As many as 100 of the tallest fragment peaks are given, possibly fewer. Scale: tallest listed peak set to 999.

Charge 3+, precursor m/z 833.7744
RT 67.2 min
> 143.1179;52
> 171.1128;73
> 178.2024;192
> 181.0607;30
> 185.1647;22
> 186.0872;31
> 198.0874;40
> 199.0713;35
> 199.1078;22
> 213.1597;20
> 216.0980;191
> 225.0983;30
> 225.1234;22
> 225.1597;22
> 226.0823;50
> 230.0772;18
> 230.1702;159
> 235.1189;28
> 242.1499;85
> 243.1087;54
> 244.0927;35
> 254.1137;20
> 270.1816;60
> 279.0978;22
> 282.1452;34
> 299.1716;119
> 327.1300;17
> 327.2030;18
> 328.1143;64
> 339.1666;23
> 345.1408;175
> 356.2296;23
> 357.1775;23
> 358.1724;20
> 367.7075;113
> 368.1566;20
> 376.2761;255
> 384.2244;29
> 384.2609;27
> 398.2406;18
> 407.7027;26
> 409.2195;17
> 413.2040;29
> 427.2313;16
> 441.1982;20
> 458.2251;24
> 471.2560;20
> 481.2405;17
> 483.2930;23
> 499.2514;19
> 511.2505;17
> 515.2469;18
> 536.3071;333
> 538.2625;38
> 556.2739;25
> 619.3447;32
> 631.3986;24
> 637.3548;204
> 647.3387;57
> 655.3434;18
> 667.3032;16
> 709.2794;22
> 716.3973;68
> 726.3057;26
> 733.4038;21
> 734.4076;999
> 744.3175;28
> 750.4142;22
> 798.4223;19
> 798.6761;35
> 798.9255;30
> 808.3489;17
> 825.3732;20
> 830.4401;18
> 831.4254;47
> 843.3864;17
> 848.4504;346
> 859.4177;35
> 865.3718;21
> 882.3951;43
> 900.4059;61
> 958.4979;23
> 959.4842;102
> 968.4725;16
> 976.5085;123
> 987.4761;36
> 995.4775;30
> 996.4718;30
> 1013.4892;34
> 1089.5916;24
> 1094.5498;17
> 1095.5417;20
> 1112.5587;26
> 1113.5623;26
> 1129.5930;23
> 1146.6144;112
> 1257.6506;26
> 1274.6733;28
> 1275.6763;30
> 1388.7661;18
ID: TNELGDGGVGLVLQGLQNPTC(cam)K(tmt)
Assignment confidence: 0.99
Molecular formula: C103[13C]4H180N29[15N]O36S
Precursor mass error: +0.5 ppm
Measured neutral mass: 2498.301 Da
Assignments:
734.41  y4
848.45  y5
536.31  y2
376.28  y1
637.35  y3
216.10  b2
345.14  b3
230.17  intact tag
976.51  y6
299.17  internal LQG
367.71  y4²⁺
1146.61  y8
959.48  y6-NH3
242.15  internal LQ
171.11  internal LG
716.40  y4-H2O
328.11  b3-NH3
900.41  b10
270.18  internal VGL
243.11  internal QN
143.12  internal LG-CO
226.08  internal NE-H2O
831.43  y5-NH3
882.40  b10-H2O
198.09  b2-H2O
244.09  internal NE
199.07  b2-NH3
1013.49  b11
619.34  y3-H2O
186.09  internal QG
996.47  b11-NH3
1275.68  y9 isotope
995.48  b11-H2O
1274.67  y9
744.32  b8
1257.65  y9-NH3
1113.56  b12 isotope
726.31  b8-H2O
1112.56  b12
458.23  b4
1089.59  y7
1129.59  y8-NH3
357.18  internal NEL
339.17  internal NEL-H2O
958.50  y6-H2O
185.16  internal LV-CO
199.11  internal PT
1095.54  b12-NH3
213.16  internal LV
441.20  b4-NH3
825.37  b9-H2O
230.08  internal GDG
515.25  b5
327.20  internal GVGL
398.24  internal VLQG
830.44  y5-H2O
327.13  b3-H2O
843.39  b9
1094.55  b12-H2O
427.23  internal QGLQ

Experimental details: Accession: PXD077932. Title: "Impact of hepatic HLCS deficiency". The sample under study is from Mus musculus. Experimental condition: run type: fraction series; material: liver; genotype: Hlcs floxed; time: 24 h fasted; tmt mix: eGFP-injected control and iCre-injected Hlcs liver knockout; fraction: 3. Digestion: trypsin. Acquired on Orbitrap Fusion Lumos with HCD.